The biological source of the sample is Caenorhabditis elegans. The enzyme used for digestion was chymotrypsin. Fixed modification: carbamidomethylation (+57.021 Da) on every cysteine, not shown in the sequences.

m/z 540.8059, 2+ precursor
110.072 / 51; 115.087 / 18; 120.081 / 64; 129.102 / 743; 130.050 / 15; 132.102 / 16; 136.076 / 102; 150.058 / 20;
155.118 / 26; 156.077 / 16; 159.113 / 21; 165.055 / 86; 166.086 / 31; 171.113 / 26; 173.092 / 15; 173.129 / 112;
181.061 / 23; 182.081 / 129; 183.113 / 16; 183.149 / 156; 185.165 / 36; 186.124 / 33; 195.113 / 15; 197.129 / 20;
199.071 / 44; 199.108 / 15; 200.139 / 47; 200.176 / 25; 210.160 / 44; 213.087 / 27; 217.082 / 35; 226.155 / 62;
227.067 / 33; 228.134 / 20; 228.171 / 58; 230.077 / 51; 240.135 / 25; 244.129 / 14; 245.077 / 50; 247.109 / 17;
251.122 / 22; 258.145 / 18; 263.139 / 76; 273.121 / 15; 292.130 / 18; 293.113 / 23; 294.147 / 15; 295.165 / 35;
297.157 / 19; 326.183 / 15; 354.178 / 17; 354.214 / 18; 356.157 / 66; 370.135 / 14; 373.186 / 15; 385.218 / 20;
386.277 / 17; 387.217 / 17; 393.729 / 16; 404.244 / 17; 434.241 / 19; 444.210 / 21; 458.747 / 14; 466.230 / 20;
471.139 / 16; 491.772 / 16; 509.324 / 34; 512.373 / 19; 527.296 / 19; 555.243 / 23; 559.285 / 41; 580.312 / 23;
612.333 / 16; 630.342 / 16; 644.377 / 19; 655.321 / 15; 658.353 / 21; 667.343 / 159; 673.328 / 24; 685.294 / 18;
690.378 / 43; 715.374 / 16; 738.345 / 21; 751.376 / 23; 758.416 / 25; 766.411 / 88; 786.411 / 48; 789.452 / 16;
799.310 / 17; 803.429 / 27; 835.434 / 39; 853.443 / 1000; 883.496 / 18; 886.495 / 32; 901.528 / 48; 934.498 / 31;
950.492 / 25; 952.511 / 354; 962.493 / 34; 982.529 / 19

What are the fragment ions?
136.076 -> immonium Y, 182.081 -> y1, 199.071 -> int SE-H2O, 200.176 -> a2, 210.160 -> b2-H2O, 217.082 -> int SE, 228.171 -> b2, 295.165 -> y2, 373.186 -> int SER, 385.218 -> b7-NH3^2+, 393.729 -> b7^2+, 434.241 -> y3-NH3, 580.312 -> y4, 612.333 -> b6-H2O, 630.342 -> b6, 667.343 -> y5, 766.411 -> y6, 835.434 -> y7-H2O, 853.443 -> y7, 934.498 -> y8-H2O, 952.511 -> y8

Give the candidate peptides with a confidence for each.
* KVSVSERLY (99%)

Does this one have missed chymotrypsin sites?
The enzyme failed to cut after L8, giving a count of 1.

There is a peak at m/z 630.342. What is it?
The peak at m/z 630.342 is b6: the first 6 residues (KVSVSE), charge 1+.

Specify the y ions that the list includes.
y1, y2, y4, y5, y6, y7 and y8.